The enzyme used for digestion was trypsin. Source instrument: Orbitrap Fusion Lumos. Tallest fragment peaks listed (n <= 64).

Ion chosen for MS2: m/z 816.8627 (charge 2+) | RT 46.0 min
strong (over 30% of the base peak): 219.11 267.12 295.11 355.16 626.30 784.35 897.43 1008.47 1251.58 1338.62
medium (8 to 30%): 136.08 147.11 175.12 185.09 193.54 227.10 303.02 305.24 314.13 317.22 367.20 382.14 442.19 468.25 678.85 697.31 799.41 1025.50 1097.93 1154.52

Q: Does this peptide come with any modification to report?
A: No, none.

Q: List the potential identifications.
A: YMSPEQISSQDYGK
Certainty: 0.99
Not ruled out: none

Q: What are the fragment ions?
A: 784.35: y7 | 267.12: a2 | 1251.58: y11 | 1338.62: y12 | 897.43: y8 | 295.11: b2 | 626.30: y11++ | 355.16: internal PEQ | 1008.47: y9-NH3 | 697.31: y6 | 314.13: internal SPE | 1025.50: y9 | 468.25: internal PEQI | 147.11: y1 | 367.20: y3 | 136.08: immonium Y | 1154.52: y10 | 382.14: b3 | 227.10: internal PE | 185.09: internal SP

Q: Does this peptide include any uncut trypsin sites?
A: No site was missed.

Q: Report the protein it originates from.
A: Interferon-induced, double-stranded RNA-activated protein kinase (EIF2AK2, P19525), residues 454 to 467.